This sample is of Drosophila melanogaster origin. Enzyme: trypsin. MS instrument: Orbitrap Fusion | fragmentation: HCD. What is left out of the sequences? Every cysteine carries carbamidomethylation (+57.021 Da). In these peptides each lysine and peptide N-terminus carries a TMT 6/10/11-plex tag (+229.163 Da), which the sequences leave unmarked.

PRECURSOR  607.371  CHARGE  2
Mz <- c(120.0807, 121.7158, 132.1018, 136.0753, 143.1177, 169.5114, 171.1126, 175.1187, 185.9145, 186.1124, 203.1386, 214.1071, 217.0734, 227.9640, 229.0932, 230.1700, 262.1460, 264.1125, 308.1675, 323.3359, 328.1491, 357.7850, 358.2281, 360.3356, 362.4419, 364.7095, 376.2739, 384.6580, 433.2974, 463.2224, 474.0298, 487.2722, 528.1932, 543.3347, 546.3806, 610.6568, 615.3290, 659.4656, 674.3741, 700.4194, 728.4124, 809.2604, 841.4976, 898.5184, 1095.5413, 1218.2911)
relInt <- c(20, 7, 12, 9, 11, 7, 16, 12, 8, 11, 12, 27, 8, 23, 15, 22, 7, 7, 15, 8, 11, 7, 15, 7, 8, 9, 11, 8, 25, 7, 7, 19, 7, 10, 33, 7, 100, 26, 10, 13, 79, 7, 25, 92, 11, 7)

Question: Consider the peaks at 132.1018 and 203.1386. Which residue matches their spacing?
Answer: The gap equals 71.0368 and corresponds to alanine (A), which has a residue mass of 71.0371.

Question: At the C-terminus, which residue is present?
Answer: L/I, that is, leucine or isoleucine.

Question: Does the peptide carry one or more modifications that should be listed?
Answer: No.

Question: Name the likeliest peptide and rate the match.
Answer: QEQILGLAL
Estimated confidence: firm

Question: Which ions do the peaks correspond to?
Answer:
132.1018,y1
143.1177,internal-LG-28
171.1126,internal-LG
203.1386,y2
230.1700,cleaved tag
358.2281,b1
487.2722,b2
615.3290,b3
700.4194,a4
728.4124,b4
841.4976,b5
898.5184,b6

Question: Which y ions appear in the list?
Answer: y1 and y2.

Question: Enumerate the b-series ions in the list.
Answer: b1, b2, b3, b4, b5 and b6.

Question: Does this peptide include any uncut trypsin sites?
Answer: Zero.